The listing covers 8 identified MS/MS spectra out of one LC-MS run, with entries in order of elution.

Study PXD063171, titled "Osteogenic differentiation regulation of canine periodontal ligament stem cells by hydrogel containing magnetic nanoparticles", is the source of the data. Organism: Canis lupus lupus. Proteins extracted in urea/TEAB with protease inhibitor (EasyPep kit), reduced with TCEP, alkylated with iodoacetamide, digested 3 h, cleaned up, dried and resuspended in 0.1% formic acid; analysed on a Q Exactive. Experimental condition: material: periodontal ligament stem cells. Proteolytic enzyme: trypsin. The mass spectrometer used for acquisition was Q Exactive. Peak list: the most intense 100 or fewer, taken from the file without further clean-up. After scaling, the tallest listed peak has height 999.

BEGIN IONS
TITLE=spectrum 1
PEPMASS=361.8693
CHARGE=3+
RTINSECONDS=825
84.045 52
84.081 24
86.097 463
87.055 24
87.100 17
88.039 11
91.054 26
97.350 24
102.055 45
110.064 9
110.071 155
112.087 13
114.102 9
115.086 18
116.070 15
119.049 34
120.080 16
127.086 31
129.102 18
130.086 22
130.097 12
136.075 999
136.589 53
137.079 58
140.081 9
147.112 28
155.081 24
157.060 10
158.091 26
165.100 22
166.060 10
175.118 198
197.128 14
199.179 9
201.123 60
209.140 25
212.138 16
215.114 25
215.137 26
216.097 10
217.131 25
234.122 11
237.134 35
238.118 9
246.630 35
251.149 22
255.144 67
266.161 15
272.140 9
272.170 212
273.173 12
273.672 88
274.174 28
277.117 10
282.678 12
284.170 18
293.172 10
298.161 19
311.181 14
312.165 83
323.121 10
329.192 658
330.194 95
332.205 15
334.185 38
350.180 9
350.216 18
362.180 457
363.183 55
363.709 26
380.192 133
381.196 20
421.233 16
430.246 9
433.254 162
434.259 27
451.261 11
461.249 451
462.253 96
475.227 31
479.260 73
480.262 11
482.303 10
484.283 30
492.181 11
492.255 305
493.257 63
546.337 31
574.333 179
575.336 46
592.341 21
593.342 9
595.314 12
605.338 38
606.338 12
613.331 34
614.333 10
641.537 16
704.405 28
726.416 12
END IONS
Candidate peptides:
#1 ELHVLYGPR | almost certain
PTMs: none
Chemical formula: C50H78N14O13
Monoisotopic mass: 1082.5873 Da
Mass error: -1.1 ppm
Intensity explained: 75%
Peak identities: y1+ 175.118, y2+ 272.170, y2++ 136.589, y3+ 329.192, y3++ 165.100, y4+ 492.255, y4++ 246.630, y5+ 605.338, y6+ 704.405, y7++ 421.233, b3+ 380.192, b4+ 479.260, b5+ 592.341, y1-NH3+ 158.091, y2-NH3+ 255.144, y3-H2O+ 311.181, y3-NH3+ 312.165, y4-NH3+ 475.227, y4-NH3++ 238.118, b4-H2O+ 461.249, b5-H2O+ 574.333, a1+ 102.055, a2+ 215.137, a4+ 451.261, internal GP-CO 127.086, internal GP 155.081, internal HV-CO 209.140, internal HV 237.134, internal LH 251.149, internal LHV 350.216, imm. E-H2O 84.045, imm. L/I 86.097, imm. H 110.071, imm. R-NH3 112.087, imm. Y 136.075, imm. L/I isotope 87.100, imm. Y isotope 137.079, y2+ isotope 273.173, y3+ isotope 330.194, b3+ isotope 381.196, b4-H2O+ isotope 462.253, b4+ isotope 480.262, y4+ isotope 493.257, b5-H2O+ isotope 575.336, b5+ isotope 593.342, y5+ isotope 606.338

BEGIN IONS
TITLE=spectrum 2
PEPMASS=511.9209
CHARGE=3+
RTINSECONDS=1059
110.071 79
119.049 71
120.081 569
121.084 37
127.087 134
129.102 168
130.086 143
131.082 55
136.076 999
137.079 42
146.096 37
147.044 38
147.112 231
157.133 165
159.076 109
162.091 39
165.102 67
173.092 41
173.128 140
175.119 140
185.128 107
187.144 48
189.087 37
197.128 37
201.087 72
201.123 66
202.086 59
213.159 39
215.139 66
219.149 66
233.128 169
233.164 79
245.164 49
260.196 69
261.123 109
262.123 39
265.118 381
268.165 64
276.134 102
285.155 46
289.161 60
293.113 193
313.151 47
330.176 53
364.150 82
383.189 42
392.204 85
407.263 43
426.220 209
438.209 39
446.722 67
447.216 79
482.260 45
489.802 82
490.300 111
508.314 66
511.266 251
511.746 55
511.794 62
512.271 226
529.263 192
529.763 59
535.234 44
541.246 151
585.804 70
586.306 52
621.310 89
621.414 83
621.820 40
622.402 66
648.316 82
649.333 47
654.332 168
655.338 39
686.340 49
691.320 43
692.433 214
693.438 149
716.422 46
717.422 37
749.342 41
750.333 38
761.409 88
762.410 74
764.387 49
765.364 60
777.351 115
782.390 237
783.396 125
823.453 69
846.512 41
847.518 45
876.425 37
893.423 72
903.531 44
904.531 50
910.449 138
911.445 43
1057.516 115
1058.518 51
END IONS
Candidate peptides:
#1 YEALFQQLDHNR | almost certain
PTMs: none
Chemical formula: C68H100N20O21
Monoisotopic mass: 1532.7372 Da
Mass error: +2.4 ppm
Intensity explained: 50%
Peak identities: y1+ 175.119, y2+ 289.161, y3+ 426.220, y4+ 541.246, y5+ 654.332, y6+ 782.390, y7+ 910.449, y8+ 1057.516, y8++ 529.263, y9++ 585.804, b2+ 293.113, b3+ 364.150, y4-H2O++ 262.123, y6-H2O+ 764.387, y6-NH3+ 765.364, y6-NH3++ 383.189, y7-NH3+ 893.423, y7-H2O++ 446.722, y7-NH3++ 447.216, a2+ 265.118, internal AL-CO 157.133, internal EA-CO 173.092, internal AL 185.128, internal EA 201.087, internal FQ 276.134, imm. H 110.071, imm. F 120.081, imm. Y 136.076, imm. F isotope 121.084, imm. Y isotope 137.079, y8++ isotope 529.763, y9++ isotope 586.306, y5+ isotope 655.338, y6+ isotope 783.396, y7+ isotope 911.445, y8+ isotope 1058.518

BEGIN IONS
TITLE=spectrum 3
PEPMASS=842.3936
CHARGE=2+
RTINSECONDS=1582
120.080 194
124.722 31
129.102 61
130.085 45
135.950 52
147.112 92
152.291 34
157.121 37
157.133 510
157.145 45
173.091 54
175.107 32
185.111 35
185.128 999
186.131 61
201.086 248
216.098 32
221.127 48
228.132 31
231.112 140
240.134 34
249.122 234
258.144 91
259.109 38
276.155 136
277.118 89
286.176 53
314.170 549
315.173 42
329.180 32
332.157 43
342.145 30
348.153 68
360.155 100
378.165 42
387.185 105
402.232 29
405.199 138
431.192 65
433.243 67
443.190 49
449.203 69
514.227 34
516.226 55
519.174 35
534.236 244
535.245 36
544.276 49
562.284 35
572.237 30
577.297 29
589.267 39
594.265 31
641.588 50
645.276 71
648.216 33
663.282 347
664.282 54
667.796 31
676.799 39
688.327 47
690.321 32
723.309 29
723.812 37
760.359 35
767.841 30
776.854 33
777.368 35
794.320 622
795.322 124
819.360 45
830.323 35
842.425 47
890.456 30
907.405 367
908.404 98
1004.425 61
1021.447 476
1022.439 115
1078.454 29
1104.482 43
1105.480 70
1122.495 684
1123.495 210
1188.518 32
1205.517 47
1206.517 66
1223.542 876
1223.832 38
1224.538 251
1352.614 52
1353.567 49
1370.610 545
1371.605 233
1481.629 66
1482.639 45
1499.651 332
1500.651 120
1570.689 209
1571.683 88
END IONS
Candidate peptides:
#1 IAEFTTNLMEEEEK | almost certain
PTMs: none
Chemical formula: C72H114N16O28S
Monoisotopic mass: 1682.7709 Da
Mass error: +1.0 ppm
Intensity explained: 86%
Peak identities: y1+ 147.112, y2+ 276.155, y3+ 405.199, y4+ 534.236, y5+ 663.282, y6+ 794.320, y7+ 907.405, y8+ 1021.447, y9+ 1122.495, y10+ 1223.542, y11+ 1370.610, y12+ 1499.651, y13+ 1570.689, b2+ 185.128, b3+ 314.170, b5+ 562.284, b7+ 777.368, b8+ 890.456, y1-H2O+ 129.102, y1-NH3+ 130.085, y2-H2O+ 258.144, y3-H2O+ 387.185, y4-H2O+ 516.226, y5-H2O+ 645.276, y8-NH3+ 1004.425, y9-H2O+ 1104.482, y10-NH3+ 1206.517, y11-H2O++ 676.799, y12-H2O+ 1481.629, b5-H2O+ 544.276, a2+ 157.133, a3+ 286.176, internal AE-CO 173.091, internal AE 201.086, internal TN 216.098, internal FT-CO 221.127, internal NL 228.132, internal FT-H2O 231.112, internal FT 249.122, internal EF-H2O 259.109, internal EF 277.118, internal TNL 329.180, internal AEF 348.153, internal EFT-H2O 360.155, internal EFT 378.165, internal AEFT 449.203, internal MEEE 519.174, imm. F 120.080, b2+ isotope 186.131, b3+ isotope 315.173, y5+ isotope 664.282, y6+ isotope 795.322, y7+ isotope 908.404, y9+ isotope 1123.495, y10+ isotope 1224.538, y11+ isotope 1371.605, y12-H2O+ isotope 1482.639, y12+ isotope 1500.651, y13+ isotope 1571.683

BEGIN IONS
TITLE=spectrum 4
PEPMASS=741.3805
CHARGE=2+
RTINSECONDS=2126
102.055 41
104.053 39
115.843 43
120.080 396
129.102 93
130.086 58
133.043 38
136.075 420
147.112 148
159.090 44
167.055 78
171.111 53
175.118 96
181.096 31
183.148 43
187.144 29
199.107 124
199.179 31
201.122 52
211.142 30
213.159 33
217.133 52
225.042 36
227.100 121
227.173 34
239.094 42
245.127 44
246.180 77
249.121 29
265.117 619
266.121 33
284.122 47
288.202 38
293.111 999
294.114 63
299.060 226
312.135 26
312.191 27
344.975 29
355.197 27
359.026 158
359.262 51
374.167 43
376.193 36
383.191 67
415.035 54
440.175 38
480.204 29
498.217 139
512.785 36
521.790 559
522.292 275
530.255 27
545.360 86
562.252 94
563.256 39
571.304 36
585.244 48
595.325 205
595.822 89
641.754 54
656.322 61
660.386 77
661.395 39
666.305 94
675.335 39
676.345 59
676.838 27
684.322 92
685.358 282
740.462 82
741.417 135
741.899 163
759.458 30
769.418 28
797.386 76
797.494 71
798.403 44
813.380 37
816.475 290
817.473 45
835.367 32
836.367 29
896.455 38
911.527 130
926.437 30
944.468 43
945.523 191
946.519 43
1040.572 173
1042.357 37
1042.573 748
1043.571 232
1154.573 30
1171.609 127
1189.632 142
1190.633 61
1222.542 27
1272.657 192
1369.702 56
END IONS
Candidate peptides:
#1 YEFPEGVDSVIVK | almost certain
PTMs: none
Chemical formula: C69H104N14O22
Monoisotopic mass: 1480.7450 Da
Mass error: +1.0 ppm
Intensity explained: 64%
Peak identities: y1+ 147.112, y2+ 246.180, y3+ 359.262, y5+ 545.360, y6+ 660.386, y7+ 759.458, y8+ 816.475, y9+ 945.523, y10+ 1042.573, y10++ 521.790, y11+ 1189.632, y11++ 595.325, b2+ 293.111, b3+ 440.175, y1-H2O+ 129.102, y1-NH3+ 130.086, y10-H2O++ 512.785, a2+ 265.117, internal PE-CO 199.107, internal VI 213.159, internal FP-CO 217.133, internal PE 227.100, internal FP 245.127, internal PEG 284.122, internal EFP 374.167, internal PEGV 383.191, internal PEGVD 498.217, internal PEGVDS 585.244, imm. E 102.055, imm. F 120.080, imm. Y 136.075, a2+ isotope 266.121, b2+ isotope 294.114, y10++ isotope 522.292, y11++ isotope 595.822, y6+ isotope 661.395, y8+ isotope 817.473, y9+ isotope 946.519, y10+ isotope 1043.571, y11+ isotope 1190.633
Further peaks fit a co-eluting peptide: IPTMENGPELILR, charge 2, m/z 741.91; its peaks: y1+ 175.118, b2+ 211.142, y2+ 288.202, b3+ 312.191, y6+ 740.462, y8+ 911.527, y9+ 1040.572, y10+ 1171.609, y11+ 1272.657, y12+ 1369.702

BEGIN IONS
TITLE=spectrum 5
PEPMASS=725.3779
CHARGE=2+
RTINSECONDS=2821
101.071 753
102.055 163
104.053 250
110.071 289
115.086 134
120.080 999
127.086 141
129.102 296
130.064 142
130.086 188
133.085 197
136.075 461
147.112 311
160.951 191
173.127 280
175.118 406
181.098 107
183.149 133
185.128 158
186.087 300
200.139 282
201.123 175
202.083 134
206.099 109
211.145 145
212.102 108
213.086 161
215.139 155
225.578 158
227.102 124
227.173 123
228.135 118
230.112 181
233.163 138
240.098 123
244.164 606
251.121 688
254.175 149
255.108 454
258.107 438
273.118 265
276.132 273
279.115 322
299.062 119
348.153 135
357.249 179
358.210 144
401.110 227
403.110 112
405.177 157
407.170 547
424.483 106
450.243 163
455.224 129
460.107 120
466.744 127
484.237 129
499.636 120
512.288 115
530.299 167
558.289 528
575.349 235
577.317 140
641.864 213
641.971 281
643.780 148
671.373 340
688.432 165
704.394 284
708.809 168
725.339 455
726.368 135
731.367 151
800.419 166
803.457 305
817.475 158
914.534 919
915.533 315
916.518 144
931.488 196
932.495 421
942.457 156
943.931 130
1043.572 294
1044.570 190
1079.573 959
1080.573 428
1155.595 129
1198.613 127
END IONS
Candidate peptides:
#1 MFQEPLFAEIPK | almost certain
PTMs: none
Chemical formula: C69H104N14O18S
Monoisotopic mass: 1448.7374 Da
Mass error: +2.7 ppm
Intensity explained: 40%
Peak identities: y1+ 147.112, y2+ 244.164, y3+ 357.249, y6+ 704.394, y7+ 817.475, y8+ 914.534, y9+ 1043.572, b2+ 279.115, b3+ 407.170, y1-H2O+ 129.102, y1-NH3+ 130.086, y10-H2O++ 577.317, a2+ 251.121, internal FAE 348.153, internal PLF 358.210, internal FQE 405.177, internal PLFAE 558.289, internal PLFAEI 671.373, imm. Q 101.071, imm. E 102.055, imm. M 104.053, imm. F 120.080, y8+ isotope 915.533, y9+ isotope 1044.570

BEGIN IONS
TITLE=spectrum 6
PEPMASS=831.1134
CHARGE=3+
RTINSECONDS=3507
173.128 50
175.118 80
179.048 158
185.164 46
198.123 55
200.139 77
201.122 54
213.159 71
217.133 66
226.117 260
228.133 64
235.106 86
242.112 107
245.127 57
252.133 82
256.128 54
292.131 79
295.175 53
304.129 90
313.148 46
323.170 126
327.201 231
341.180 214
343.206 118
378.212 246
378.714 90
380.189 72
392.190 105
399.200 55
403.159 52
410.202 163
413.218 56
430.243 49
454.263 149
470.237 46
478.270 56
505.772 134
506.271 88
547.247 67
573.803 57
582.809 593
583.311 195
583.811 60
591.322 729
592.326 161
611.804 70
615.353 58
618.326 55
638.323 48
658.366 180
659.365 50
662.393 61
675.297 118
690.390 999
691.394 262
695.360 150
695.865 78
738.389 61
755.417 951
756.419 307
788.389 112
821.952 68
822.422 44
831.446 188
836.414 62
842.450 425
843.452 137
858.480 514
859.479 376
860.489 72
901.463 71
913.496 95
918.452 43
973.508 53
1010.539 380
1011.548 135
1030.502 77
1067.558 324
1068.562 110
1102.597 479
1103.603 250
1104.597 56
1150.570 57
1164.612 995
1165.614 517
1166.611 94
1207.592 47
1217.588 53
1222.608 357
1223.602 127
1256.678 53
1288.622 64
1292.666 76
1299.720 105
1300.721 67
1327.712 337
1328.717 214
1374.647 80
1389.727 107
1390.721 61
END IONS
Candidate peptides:
#1 (ac)-AQVLHVPAPFPGAPGPASPPAFPAR | almost certain
PTMs: acetylation on the N-terminus
Chemical formula: C118H175N31O29
Monoisotopic mass: 2490.3172 Da
Mass error: +0.5 ppm
Intensity explained: 83%
Peak identities: y1+ 175.118, y3+ 343.206, y6+ 658.366, y7+ 755.417, y7++ 378.212, y8+ 842.450, y9+ 913.496, y10+ 1010.539, y10++ 505.772, y11+ 1067.558, y12+ 1164.612, y12++ 582.809, y13++ 618.326, y14+ 1292.666, y15+ 1389.727, y15++ 695.360, y19++ 901.463, b2+ 242.112, b3+ 341.180, b4+ 454.263, b5+ 591.322, b6+ 690.390, b8+ 858.480, b9++ 478.270, b10+ 1102.597, b12+ 1256.678, b13+ 1327.712, y7-NH3+ 738.389, y8-NH3++ 413.218, y12-H2O++ 573.803, y14-NH3++ 638.323, b3-H2O+ 323.170, a6+ 662.393, a13+ 1299.720, internal VL-CO 185.164, internal QV-CO 200.139, internal VL 213.159, internal PF-CO 217.133, internal PGA 226.117, internal QV 228.133, internal PF 245.127, internal PGP 252.133, internal PAS 256.128, internal GPAS 313.148, internal PGAPG 380.189, internal PFPG 399.200, internal PGPAS 410.202, internal PFPGA 470.237, y7++ isotope 378.714, y10++ isotope 506.271, y12++ isotope 583.311, y12++ 2nd isotope 583.811, b5+ isotope 592.326, y6+ isotope 659.365, b6+ isotope 691.394, y15++ isotope 695.865, y7+ isotope 756.419, y8+ isotope 843.452, b8+ isotope 859.479, b8+ 2nd isotope 860.489, y10+ isotope 1011.548, y11+ isotope 1068.562, b10+ isotope 1103.603, b10+ 2nd isotope 1104.597, y12+ isotope 1165.614, y12+ 2nd isotope 1166.611, a13+ isotope 1300.721, b13+ isotope 1328.717, y15+ isotope 1390.721

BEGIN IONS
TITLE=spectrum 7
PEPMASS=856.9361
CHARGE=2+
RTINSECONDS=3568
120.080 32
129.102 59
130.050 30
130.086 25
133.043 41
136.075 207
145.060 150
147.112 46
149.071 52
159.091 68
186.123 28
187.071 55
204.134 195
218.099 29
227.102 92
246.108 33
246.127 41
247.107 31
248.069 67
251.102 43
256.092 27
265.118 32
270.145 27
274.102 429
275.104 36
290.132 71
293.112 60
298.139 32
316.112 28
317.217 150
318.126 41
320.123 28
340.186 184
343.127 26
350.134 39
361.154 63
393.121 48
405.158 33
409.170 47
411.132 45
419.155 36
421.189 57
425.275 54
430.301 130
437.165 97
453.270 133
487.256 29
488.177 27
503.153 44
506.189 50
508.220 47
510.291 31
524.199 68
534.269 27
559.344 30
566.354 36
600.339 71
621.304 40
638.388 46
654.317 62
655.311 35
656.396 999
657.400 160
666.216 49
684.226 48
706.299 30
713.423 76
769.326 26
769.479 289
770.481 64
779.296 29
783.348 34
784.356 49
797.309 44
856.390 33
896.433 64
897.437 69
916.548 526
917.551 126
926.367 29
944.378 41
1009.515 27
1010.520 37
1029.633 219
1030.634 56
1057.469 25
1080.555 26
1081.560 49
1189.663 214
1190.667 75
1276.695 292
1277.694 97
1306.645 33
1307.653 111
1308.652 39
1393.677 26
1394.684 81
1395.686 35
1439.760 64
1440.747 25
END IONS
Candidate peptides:
#1 SGEYSC(cam)IFLPELLGK | almost certain
PTMs: carbamidomethylation on C6
Chemical formula: C78H121N17O24S
Monoisotopic mass: 1711.8491 Da
Mass error: +5.0 ppm
Intensity explained: 78%
Peak identities: y1+ 147.112, y2+ 204.134, y3+ 317.217, y4+ 430.301, y5+ 559.344, y6+ 656.396, y7+ 769.479, y8+ 916.548, y9+ 1029.633, y10+ 1189.663, y11+ 1276.695, y12+ 1439.760, b2+ 145.060, b3+ 274.102, b4+ 437.165, b5+ 524.199, b6+ 684.226, b7+ 797.309, b8+ 944.378, b9+ 1057.469, y1-H2O+ 129.102, y1-NH3+ 130.086, y2-H2O+ 186.123, y6-H2O+ 638.388, b3-H2O+ 256.092, b4-H2O+ 419.155, b5-H2O+ 506.189, b6-H2O+ 666.216, b7-H2O+ 779.296, b8-H2O+ 926.367, a3+ 246.108, a4+ 409.170, internal GE 187.071, internal PE 227.102, internal SC(cam) 248.069, internal YS 251.102, internal EY-CO 265.118, internal EY-H2O 275.104, internal EY 293.112, internal LPE 340.186, internal GEY 350.134, internal SC(cam)I 361.154, internal YSC(cam)-H2O 393.121, internal YSC(cam) 411.132, internal C(cam)IF 421.189, internal LPEL 453.270, internal FLPE 487.256, internal SC(cam)IF 508.220, internal PELLG 510.291, internal C(cam)IFL 534.269, imm. F 120.080, imm. C(cam) 133.043, imm. Y 136.075, y6+ isotope 657.400, y7+ isotope 770.481, y8+ isotope 917.551, y9+ isotope 1030.634, y10+ isotope 1190.667, y11+ isotope 1277.694

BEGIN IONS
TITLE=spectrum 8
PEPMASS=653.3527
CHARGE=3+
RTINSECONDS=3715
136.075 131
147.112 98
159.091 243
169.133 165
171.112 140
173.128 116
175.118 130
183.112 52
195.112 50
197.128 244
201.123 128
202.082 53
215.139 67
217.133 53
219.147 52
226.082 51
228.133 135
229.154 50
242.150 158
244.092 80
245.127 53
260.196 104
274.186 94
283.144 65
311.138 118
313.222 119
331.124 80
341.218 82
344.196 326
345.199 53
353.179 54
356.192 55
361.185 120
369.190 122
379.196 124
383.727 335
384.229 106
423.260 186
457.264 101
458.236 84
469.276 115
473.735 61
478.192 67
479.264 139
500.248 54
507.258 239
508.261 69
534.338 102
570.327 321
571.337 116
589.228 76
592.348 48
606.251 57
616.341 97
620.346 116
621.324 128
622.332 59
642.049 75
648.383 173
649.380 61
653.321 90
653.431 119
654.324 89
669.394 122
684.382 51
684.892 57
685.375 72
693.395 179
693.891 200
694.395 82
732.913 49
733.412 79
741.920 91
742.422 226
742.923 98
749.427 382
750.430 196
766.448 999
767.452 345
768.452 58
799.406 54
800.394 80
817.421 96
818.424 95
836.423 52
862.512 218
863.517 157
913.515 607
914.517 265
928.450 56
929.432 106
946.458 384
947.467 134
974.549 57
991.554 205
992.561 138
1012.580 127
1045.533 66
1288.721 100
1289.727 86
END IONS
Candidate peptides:
#1 IGAVQFSNEVFPVFYLK | almost certain
PTMs: none
Chemical formula: C96H140N20O24
Monoisotopic mass: 1957.0349 Da
Mass error: +0.7 ppm
Intensity explained: 62%
Peak identities: y1+ 147.112, y2+ 260.196, y3+ 423.260, y4+ 570.327, y5+ 669.394, y6+ 766.448, y6++ 383.727, y7+ 913.515, y7++ 457.264, y8+ 1012.580, b2+ 171.112, b3+ 242.150, b4+ 341.218, b5+ 469.276, b6+ 616.341, b8+ 817.421, b9+ 946.458, b10+ 1045.533, y6-NH3+ 749.427, b8-H2O+ 799.406, b8-NH3+ 800.394, b9-H2O+ 928.450, b9-NH3+ 929.432, a4+ 313.222, internal PV-CO 169.133, internal PV 197.128, internal SN 202.082, internal FP-CO 217.133, internal NE-H2O 226.082, internal VQ 228.133, internal NE 244.092, internal FP 245.127, internal FY-CO 283.144, internal FY 311.138, internal SNE 331.124, internal VFP 344.196, internal GAVQ 356.192, internal FSNE 478.192, internal PVFY 507.258, internal PVFYL 620.346, imm. Y 136.075, internal VFP isotope 345.199, y6++ isotope 384.229, internal PVFY isotope 508.261, y6-NH3+ isotope 750.430, y6+ isotope 767.452, y6+ 2nd isotope 768.452, b8+ isotope 818.424, y7+ isotope 914.517, b9+ isotope 947.467